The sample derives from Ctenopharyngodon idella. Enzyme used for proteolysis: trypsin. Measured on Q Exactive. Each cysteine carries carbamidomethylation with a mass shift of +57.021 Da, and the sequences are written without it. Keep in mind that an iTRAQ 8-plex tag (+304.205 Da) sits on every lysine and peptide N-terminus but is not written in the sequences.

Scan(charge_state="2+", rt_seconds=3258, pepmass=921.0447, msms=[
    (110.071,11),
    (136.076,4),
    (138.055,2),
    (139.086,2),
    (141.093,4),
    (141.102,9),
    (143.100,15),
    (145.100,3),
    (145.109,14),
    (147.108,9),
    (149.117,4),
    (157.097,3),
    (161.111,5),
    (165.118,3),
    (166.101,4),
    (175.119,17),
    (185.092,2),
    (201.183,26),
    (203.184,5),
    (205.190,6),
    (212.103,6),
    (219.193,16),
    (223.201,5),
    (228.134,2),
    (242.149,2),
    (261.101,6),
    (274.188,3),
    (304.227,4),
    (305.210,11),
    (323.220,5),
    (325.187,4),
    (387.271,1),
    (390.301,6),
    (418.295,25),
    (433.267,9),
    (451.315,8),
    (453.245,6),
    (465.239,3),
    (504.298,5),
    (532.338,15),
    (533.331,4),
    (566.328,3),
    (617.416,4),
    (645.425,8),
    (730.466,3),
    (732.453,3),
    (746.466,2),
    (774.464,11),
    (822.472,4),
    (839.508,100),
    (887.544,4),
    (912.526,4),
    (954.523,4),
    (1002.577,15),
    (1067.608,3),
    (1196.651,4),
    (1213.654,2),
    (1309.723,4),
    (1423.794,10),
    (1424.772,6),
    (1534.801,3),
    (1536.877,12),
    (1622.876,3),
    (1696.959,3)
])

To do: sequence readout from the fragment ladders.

Precursor (2+) at m/z 921.0447: neutral mass 1840.075 Da.

The y ladder begins at 19.018 (water plus a proton) and is read from the C-terminus:
y1 175.119: +156.101 = R
y2 274.188: +99.069 = V
y3 387.271: +113.083 = L/I
y ion 839.508: +452.237 = a stretch of undetermined residues
y ion 954.523: +115.015 = D
y ion 1067.608: +113.085 = L/I
y ion 1196.651: +129.043 = E
y ion 1309.723: +113.072 = L/I
From: last y ion; to: whole peptide (MH+); difference: 531.36 = a gap that fits A + R, after taking off the terminal +304.21 (order open)

Stepping through the b ions from the N-terminus, beginning from a proton (1.007):
b1 418.295: +417.288 = L/I with the terminal +304.21
b2 532.338: +114.043 = N
b3 645.425: +113.087 = L/I
b4 774.464: +129.039 = E
b5 887.544: +113.080 = L/I
b6 1002.577: +115.033 = D
b8 1213.654: +211.077 = a gap that fits N + P (order open)

The complement of y 387.271 lies 241.16 from b 1213.654: a stretch of undetermined residues

Result: LNLELD<211.077><241.16>LVR, incomplete where a mass is shown. Any L could be I.

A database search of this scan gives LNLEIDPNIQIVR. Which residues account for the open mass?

211.077: PN, 211.096 by calculation
241.16: IQ, 241.143 by calculation
The peptide's calculated mass is 1840.073 Da.

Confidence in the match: firm
What each peak is:
y7: 839.508
b1: 418.295
y1: 175.119
b2: 532.338
b6: 1002.577
cleaved tag: 305.210
b4: 774.464
y12: 1423.794
b3: 645.425
internal PN: 212.103
a1: 390.301
internal PNIQ: 453.245
y8: 954.523
y10: 1196.651
y11: 1309.723
internal PNI: 325.187
y7-NH3: 822.472
b5: 887.544
parent-NH3 2+: 912.526
y9: 1067.608
internal PNIQI: 566.328
y2: 274.188
internal NL: 228.134
b8: 1213.654
a4: 746.466
internal IQ: 242.149
y3: 387.271